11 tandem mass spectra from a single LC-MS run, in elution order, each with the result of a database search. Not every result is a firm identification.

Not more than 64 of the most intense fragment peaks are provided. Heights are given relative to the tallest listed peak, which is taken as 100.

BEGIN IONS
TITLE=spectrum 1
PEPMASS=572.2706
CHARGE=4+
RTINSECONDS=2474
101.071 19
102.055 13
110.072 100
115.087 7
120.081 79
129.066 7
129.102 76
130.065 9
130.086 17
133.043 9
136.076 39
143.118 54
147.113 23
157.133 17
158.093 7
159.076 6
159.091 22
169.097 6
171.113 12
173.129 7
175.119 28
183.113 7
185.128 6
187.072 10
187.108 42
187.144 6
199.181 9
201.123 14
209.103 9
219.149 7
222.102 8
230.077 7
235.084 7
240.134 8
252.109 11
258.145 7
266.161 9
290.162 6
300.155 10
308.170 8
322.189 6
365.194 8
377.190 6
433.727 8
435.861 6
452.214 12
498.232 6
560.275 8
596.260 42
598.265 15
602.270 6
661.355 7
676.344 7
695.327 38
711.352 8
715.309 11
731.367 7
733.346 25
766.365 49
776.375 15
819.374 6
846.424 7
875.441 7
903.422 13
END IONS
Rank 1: AVHKEFQQN[Deamidated]NWHAVGC[Carbamidomethyl]GFR 40%; alternatively AVHKEFQ[Deamidated]QNNWHAVGC[Carbamidomethyl]GFR 25%; alternatively AVHKEFQQ[Deamidated]NNWHAVGC[Carbamidomethyl]GFR 20%; alternatively AVHKEFQQNN[Deamidated]WHAVGC[Carbamidomethyl]GFR 10%
The site of the modification is ambiguous.
Assigned peaks under the best match:
- 101.071: imm. Q
- 102.055: imm. E
- 110.072: imm. H
- 120.081: imm. F
- 133.043: imm. C(cam)
- 143.118: a2
- 158.093: y1-NH3
- 159.091: imm. W
- 171.113: b2
- 175.119: y1
- 209.103: internal HA
- 230.077: internal N[Deamidated]N
- 240.134: internal KE-H2O
- 258.145: internal KE
- 266.161: internal HK
- 290.162: b3-H2O
- 308.170: b3
- 322.189: y2
- 365.194: internal HAVG
- 452.214: y8++
- 596.260: y5
- 602.270: y10++
- 695.327: y6
- 715.309: y12-NH3++
- 766.365: y7
- 903.422: y8

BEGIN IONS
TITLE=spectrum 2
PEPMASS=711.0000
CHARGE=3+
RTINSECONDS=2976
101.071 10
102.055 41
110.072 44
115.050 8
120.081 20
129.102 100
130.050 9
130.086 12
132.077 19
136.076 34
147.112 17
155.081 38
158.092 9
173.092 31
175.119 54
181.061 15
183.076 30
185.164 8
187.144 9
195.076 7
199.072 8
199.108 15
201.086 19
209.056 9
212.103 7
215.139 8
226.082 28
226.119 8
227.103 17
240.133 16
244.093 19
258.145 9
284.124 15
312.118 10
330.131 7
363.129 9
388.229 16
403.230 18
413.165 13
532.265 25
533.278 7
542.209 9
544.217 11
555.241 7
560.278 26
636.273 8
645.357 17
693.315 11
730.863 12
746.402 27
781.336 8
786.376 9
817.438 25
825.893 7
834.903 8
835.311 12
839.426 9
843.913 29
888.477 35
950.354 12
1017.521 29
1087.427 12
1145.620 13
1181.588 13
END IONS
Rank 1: EAENPEGEEKEAATLEVER via the M+1 peak 90%
Chemical formula: C87H140N24O38; Intensity explained: 42%; Stretches of unproven order: E1-A2, P5-E6, G7-E9, V17-E18
Assigned peaks:
- 102.055: a1
- 158.092: y1-NH3
- 173.092: a2
- 175.119: y1
- 183.076: b2-H2O
- 201.086: b2
- 284.124: internal PEG
- 312.118: b3-H2O
- 330.131: b3
- 403.230: y3
- 413.165: internal PEGE
- 532.265: y4
- 542.209: internal PEGEE
- 645.357: y5
- 730.863: y13++
- 746.402: y6
- 786.376: y14-H2O++
- 817.438: y7
- 834.903: y15-H2O++
- 843.913: y15++
- 888.477: y8
- 1017.521: y9
- 1145.620: y10

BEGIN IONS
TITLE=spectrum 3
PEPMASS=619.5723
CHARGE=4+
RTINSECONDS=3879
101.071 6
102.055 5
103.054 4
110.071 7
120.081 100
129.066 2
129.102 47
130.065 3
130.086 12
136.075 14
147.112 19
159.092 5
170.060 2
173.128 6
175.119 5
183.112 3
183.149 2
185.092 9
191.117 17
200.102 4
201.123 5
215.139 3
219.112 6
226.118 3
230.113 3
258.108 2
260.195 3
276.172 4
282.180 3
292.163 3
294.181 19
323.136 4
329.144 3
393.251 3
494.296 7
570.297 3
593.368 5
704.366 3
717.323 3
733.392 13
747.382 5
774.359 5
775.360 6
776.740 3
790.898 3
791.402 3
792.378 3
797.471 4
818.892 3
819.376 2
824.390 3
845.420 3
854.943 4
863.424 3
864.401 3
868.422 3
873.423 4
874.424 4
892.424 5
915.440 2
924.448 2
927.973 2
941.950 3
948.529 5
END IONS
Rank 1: FAQEYKKDPDRGYGAGVVTVFK 99%
Chemical formula: C114H171N29O33; Intensity explained: 74%; Stretches of unproven order: Q3-K6, P9-G16
Assigned peaks:
- 101.071: imm. Q
- 102.055: imm. E
- 120.081: imm. F
- 129.066: internal GA
- 129.102: y1-H2O
- 130.086: y1-NH3
- 136.075: imm. Y
- 147.112: y1
- 173.128: internal VT-CO
- 183.112: internal VT-H2O
- 191.117: a2
- 200.102: internal AQ
- 201.123: internal VT
- 219.112: b2
- 230.113: internal QE-CO
- 258.108: internal QE
- 276.172: y2-H2O
- 292.163: internal YK
- 294.181: y2
- 329.144: internal AQE
- 393.251: y3
- 494.296: y4
- 570.297: y16+++
- 593.368: y5
- 733.392: y14++
- 776.740: y21+++
- 790.898: y15++
- 791.402: y15++ isotope
- 819.376: b14-H2O++
- 854.943: y16++
- 892.424: b16++
- 941.950: b17++

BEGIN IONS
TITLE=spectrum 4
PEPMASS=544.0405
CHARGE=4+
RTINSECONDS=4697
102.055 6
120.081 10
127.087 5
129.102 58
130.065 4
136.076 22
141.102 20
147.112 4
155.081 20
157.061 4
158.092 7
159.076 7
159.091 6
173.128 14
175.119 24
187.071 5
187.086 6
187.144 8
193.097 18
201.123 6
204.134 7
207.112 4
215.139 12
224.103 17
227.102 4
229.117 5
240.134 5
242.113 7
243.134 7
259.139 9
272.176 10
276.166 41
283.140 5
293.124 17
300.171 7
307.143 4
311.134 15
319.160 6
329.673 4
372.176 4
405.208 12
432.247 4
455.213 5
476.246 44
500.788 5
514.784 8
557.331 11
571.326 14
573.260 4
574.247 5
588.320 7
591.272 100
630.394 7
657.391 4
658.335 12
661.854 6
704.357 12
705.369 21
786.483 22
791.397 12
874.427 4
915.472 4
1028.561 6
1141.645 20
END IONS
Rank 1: KTEGKIEELLPGSSIDAETR 99%
Chemical formula: C92H157N25O35; Intensity explained: 54%; Stretches of unproven order: K1-I6, P11-S14
Assigned peaks:
- 102.055: imm. E
- 127.087: internal PG-CO
- 155.081: internal PG
- 158.092: y1-NH3
- 159.076: internal EG-CO
- 173.128: internal SI-CO
- 175.119: y1
- 187.071: internal EG
- 201.123: internal SI
- 215.139: internal IE-CO
- 224.103: internal PGS-H2O
- 229.117: internal ID
- 242.113: internal PGS
- 243.134: internal IE
- 259.139: y2-NH3
- 276.166: y2
- 372.176: internal IEE
- 405.208: y3
- 476.246: y4
- 514.784: b9++
- 571.326: b10++
- 573.260: y5-H2O
- 574.247: y5-NH3
- 591.272: y5
- 657.391: b6
- 704.357: y6
- 915.472: b8
- 1028.561: b9
- 1141.645: b10

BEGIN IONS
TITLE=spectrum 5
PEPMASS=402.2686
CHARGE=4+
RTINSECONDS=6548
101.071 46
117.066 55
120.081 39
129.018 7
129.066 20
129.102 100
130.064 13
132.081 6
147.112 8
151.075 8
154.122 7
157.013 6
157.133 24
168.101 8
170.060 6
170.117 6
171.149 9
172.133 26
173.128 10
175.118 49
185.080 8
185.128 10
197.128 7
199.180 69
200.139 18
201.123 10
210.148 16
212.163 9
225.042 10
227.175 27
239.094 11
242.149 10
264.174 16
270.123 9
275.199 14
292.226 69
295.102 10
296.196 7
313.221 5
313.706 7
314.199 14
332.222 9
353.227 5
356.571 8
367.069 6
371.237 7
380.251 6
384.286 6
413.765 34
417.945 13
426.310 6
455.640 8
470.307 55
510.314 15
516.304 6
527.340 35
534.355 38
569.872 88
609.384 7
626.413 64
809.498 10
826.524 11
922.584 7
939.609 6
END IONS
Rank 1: GAIILAKLSIVPVRR 99%
Chemical formula: C74H136N22O17; Intensity explained: 59%; Stretches of unproven order: G1-A2, S9-I10, P12-R14
Assigned peaks:
- 101.071: a2
- 129.066: b2
- 157.133: internal AI-CO
- 173.128: internal LS-CO
- 175.118: y1
- 185.128: internal AI
- 197.128: internal VP
- 199.180: internal II-CO
- 200.139: internal AK
- 201.123: internal LS
- 227.175: internal II
- 242.149: b3
- 264.174: y4++
- 296.196: internal VPV
- 313.221: internal LAK
- 313.706: y5++
- 353.227: internal PVR
- 356.571: y9+++
- 380.251: y10+++
- 413.765: y7++
- 417.945: y11+++
- 455.640: y12+++
- 470.307: y8++
- 510.314: y4-NH3
- 527.340: y4
- 534.355: y9++
- 569.872: y10++
- 609.384: y5-NH3
- 626.413: y5
- 809.498: y7-NH3
- 826.524: y7
- 922.584: y8-NH3
- 939.609: y8

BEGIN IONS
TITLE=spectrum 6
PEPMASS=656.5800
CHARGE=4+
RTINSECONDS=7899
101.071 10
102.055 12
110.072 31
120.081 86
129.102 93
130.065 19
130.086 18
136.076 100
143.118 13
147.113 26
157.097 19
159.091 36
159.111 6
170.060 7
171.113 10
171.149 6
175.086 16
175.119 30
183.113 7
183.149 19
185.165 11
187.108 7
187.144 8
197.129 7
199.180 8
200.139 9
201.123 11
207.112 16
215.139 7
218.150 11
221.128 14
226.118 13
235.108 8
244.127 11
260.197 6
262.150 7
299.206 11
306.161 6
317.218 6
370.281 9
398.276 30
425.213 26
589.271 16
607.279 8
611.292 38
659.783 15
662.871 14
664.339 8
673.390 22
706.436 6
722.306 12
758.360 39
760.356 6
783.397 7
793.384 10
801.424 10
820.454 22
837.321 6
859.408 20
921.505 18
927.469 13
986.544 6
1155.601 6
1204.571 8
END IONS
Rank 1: KAVVPGPAEHPLQYNYTFWYSR 99%
Chemical formula: C125H175N31O32; Intensity explained: 53%; Stretches of unproven order: K1-A2, P5-H10, P11-Q13, Y14-N15
Assigned peaks:
- 101.071: imm. Q
- 102.055: imm. E
- 110.072: imm. H
- 120.081: imm. F
- 136.076: imm. Y
- 143.118: internal AV-CO
- 159.091: imm. W
- 171.113: internal AV
- 175.119: y1
- 183.113: b2-NH3
- 197.129: internal VP
- 200.139: b2
- 226.118: internal GPA
- 262.150: y2
- 299.206: b3
- 370.281: a4
- 398.276: b4
- 425.213: y3
- 589.271: internal PGPAEH
- 611.292: y4
- 662.871: b13++
- 758.360: y5
- 801.424: b15++
- 859.408: y6
- 986.544: b10

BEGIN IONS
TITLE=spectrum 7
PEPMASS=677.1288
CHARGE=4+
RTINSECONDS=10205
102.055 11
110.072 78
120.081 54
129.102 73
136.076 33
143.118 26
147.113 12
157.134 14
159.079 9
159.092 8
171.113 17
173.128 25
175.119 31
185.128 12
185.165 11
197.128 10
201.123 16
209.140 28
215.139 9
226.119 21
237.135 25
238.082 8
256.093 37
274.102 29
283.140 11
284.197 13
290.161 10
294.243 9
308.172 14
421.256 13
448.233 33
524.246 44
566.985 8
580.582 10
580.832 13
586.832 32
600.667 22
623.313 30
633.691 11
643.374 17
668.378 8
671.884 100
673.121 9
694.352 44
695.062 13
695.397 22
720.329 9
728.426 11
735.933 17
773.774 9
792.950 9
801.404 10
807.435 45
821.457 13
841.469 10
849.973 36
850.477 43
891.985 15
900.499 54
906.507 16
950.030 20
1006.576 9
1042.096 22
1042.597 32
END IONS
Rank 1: [Acetyl]-SSGIHVALVTGGNKGIGLAIVRDLC[Carbamidomethyl]R 99%
Chemical formula: C116H201N37O35S; Intensity explained: 77%; Stretches of unproven order: S1-G3, G17-D23, L24-C25
Assigned peaks:
- 102.055: a1
- 110.072: imm. H
- 143.118: internal GI-CO
- 157.134: internal AL-CO
- 171.113: internal GI
- 173.128: internal VT-CO
- 175.119: y1
- 185.128: internal AL
- 201.123: internal VT
- 209.140: internal HV-CO
- 237.135: internal HV
- 256.093: b3-H2O
- 274.102: b3
- 284.197: internal VAL
- 308.172: internal GIH
- 421.256: internal IHVA
- 448.233: y3
- 524.246: b5
- 566.985: y16+++
- 586.832: y10++
- 600.667: y17+++
- 623.313: b6
- 633.691: y18+++
- 643.374: y11++
- 671.884: y12++
- 694.352: b7
- 695.062: y20+++
- 695.397: y20+++ isotope
- 735.933: y13++
- 773.774: y22+++
- 792.950: y14++
- 801.404: y6-NH3
- 807.435: b8
- 821.457: y15++
- 841.469: y16-NH3++
- 849.973: y16++
- 850.477: y16++ isotope
- 891.985: y17-NH3++
- 900.499: y17++
- 906.507: b9
- 950.030: y18++
- 1006.576: y19++
- 1042.096: y20++
- 1042.597: y20++ isotope

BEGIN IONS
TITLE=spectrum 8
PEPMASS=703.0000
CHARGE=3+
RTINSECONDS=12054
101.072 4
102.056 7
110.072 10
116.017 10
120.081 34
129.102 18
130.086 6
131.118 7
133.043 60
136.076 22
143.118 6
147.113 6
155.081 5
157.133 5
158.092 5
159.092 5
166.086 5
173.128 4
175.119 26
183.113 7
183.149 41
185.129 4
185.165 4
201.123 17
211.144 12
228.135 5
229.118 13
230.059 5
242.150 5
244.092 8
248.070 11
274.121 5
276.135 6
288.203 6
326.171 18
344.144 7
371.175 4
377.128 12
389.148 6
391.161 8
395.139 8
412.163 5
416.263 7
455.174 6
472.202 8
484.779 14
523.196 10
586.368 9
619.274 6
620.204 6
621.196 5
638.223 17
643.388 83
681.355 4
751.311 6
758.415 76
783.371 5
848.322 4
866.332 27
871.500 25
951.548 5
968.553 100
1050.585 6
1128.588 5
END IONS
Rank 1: C[Carbamidomethyl]SFQDLDLC[Carbamidomethyl]PLDGGIQLR 99%
Chemical formula: C89H143N25O30S2; Intensity explained: 81%; Stretches of unproven order: C1-S2, G14-I15
Assigned peaks:
- 101.072: imm. Q
- 120.081: imm. F
- 133.043: a1
- 158.092: y1-NH3
- 175.119: y1
- 183.149: internal PL-CO
- 201.123: internal DL-CO
- 211.144: internal PL
- 228.135: internal GGI
- 229.118: internal DL
- 230.059: b2-H2O
- 242.150: internal IQ
- 244.092: internal QD
- 248.070: b2
- 274.121: internal LC[Carbamidomethyl]
- 276.135: internal FQ
- 288.203: y2
- 326.171: internal PLD
- 344.144: internal DLD
- 371.175: internal LC[Carbamidomethyl]P
- 377.128: b3-H2O
- 389.148: internal DLC[Carbamidomethyl]
- 391.161: internal FQD
- 395.139: b3
- 416.263: y3
- 472.202: internal QDLD
- 484.779: y9++
- 523.196: b4
- 586.368: y5
- 621.196: b5-NH3
- 638.223: b5
- 643.388: y6
- 751.311: b6
- 758.415: y7
- 848.322: b7-H2O
- 866.332: b7
- 871.500: y8
- 968.553: y9
- 1128.588: y10

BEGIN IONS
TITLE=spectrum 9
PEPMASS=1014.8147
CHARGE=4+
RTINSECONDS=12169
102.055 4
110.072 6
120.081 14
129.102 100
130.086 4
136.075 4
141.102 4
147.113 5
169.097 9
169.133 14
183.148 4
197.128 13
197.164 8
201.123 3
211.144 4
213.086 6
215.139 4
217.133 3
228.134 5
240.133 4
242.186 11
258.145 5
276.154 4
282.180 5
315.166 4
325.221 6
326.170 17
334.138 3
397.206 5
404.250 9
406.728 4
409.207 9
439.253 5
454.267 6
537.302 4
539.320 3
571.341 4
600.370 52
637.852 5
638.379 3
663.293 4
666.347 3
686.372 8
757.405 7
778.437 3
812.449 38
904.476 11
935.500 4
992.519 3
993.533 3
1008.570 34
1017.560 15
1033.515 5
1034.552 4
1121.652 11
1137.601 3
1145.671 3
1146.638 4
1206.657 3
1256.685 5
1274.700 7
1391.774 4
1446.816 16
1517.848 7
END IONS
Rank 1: KISELDAFLKEPALNEANLSNLKAPLDIPVPDPVKEK 99%
Chemical formula: C184H303N45O57; Intensity explained: 89%; Stretches of unproven order: K1-I2, S3-L5, K10-E11, P12-L14, N15-A17, L19-K23, P25-D27, P29-V30, P31-D32, P33-V34
Assigned peaks:
- 102.055: imm. E
- 120.081: imm. F
- 129.102: y1-H2O
- 130.086: y1-NH3
- 141.102: internal PA-CO
- 147.113: y1
- 169.097: internal PA
- 169.133: internal PV-CO
- 183.148: internal PL-CO
- 197.128: internal PV
- 201.123: internal IS
- 211.144: internal PL
- 213.086: internal PD
- 228.134: internal LN
- 242.186: b2
- 258.145: y2-H2O
- 276.154: y2
- 282.180: internal PAL
- 315.166: internal NLS
- 325.221: internal PVK
- 326.170: internal PLD
- 334.138: internal DAF
- 397.206: internal APLD
- 404.250: y3
- 406.728: y7++
- 409.207: internal PVPD
- 439.253: internal PLDI
- 454.267: internal PVKE
- 537.302: internal PDPVK
- 571.341: b5
- 600.370: y5
- 637.852: b11++
- 666.347: internal PDPVKE
- 686.372: b6
- 757.405: b7
- 778.437: b14++
- 812.449: y7
- 904.476: b8
- 935.500: b17++
- 992.519: b18++
- 1008.570: y9
- 1017.560: b9
- 1121.652: y10
- 1256.685: b11-H2O
- 1274.700: b11
- 1391.774: y26++
- 1446.816: y13
- 1517.848: y14

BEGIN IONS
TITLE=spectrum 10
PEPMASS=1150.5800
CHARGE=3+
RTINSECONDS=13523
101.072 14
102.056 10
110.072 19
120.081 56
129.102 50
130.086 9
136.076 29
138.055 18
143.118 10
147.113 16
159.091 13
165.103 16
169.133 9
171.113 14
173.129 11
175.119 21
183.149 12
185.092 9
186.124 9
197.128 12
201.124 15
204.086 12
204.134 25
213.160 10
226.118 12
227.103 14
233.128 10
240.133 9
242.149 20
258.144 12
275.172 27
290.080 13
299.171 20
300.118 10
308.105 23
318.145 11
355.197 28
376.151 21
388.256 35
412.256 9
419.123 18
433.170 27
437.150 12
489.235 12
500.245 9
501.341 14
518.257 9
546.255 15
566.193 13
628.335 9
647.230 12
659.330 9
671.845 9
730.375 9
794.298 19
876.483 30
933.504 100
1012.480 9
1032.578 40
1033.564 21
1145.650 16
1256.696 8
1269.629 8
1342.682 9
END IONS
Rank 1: FC[Carbamidomethyl]EELDPEKPSDSLSASLGLQLVGPYDILAGK via the M+1 peak 90%
Chemical formula: C153H242N36O52S; Intensity explained: 74%; Stretches of unproven order: F1-C2, L5-D6, P7-Q21, P25-D27
Assigned peaks:
- 101.072: imm. Q
- 102.056: imm. E
- 120.081: imm. F
- 129.102: y1-H2O
- 130.086: y1-NH3
- 136.076: imm. Y
- 143.118: internal LG-CO
- 147.113: y1
- 171.113: internal LG
- 173.129: internal SL-CO
- 185.092: internal PS
- 186.124: y2-H2O
- 201.124: internal SL
- 204.134: y2
- 213.160: internal LV
- 227.103: internal PE
- 242.149: internal LQ
- 258.144: y3-NH3
- 275.172: y3
- 290.080: internal C[Carbamidomethyl]E
- 299.171: internal GLQ
- 300.118: internal PSD
- 308.105: b2
- 318.145: internal GPY
- 355.197: internal PEK
- 376.151: internal PYD
- 388.256: y4
- 412.256: internal LGLQ
- 419.123: internal C[Carbamidomethyl]EE
- 433.170: internal GPYD
- 437.150: b3
- 489.235: internal PYDI
- 501.341: y5
- 566.193: b4
- 794.298: b6
- 876.483: y8
- 933.504: y9
- 1032.578: y10
- 1145.650: y11
- 1256.696: y12-NH3

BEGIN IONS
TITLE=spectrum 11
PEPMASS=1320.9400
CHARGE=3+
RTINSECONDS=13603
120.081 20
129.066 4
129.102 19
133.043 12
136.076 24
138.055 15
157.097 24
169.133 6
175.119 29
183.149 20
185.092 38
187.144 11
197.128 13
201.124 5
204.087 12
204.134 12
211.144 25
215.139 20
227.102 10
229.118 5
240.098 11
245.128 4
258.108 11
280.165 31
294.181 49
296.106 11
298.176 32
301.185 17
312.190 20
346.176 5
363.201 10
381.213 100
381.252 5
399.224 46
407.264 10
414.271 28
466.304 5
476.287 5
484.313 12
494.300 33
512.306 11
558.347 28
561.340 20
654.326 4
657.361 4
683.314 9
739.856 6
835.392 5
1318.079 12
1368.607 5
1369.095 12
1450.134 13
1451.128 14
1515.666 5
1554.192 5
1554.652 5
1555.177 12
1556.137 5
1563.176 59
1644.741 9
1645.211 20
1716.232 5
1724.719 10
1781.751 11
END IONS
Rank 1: SPLTIC[Carbamidomethyl]YPEYTGSNTYEEAAAYIQC[Carbamidomethyl]QFEDLNRR via the M+1 peak 90%
Chemical formula: C172H255N45O59S2; Intensity explained: 72%; Stretches of unproven order: S1-P2, P8-E9, G12-Y22, Q24-D29, L30-R32
Assigned peaks:
- 120.081: imm. F
- 133.043: imm. C(cam)
- 136.076: imm. Y
- 157.097: a2
- 175.119: y1
- 183.149: internal PL-CO
- 185.092: b2
- 187.144: internal LT-CO
- 197.128: internal LT-H2O
- 201.124: internal DL-CO
- 211.144: internal PL
- 215.139: internal LT
- 227.102: internal PE
- 229.118: internal DL
- 280.165: b3-H2O
- 294.181: internal PLT-H2O
- 298.176: b3
- 312.190: internal PLT
- 381.213: b4-H2O
- 399.224: b4
- 484.313: a5
- 494.300: b5-H2O
- 512.306: b5
- 558.347: y4
- 654.326: b6-H2O
- 683.314: y10++
- 739.856: y11++
- 835.392: b7
- 1318.079: y22++
- 1368.607: y23++
- 1450.134: y24++
- 1554.192: y26-H2O++
- 1554.652: y26-NH3++
- 1563.176: y26++
- 1644.741: y27++
- 1716.232: y28-NH3++
- 1724.719: y28++

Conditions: The sample was sourced from Homo sapiens. Sample details: material: peripheral blood mononuclear cells; treatment: inflammatory stimulation plus dexamethasone; extract: cytoplasmic proteins. The enzyme used for digestion was trypsin. The data were collected using HCD fragmentation.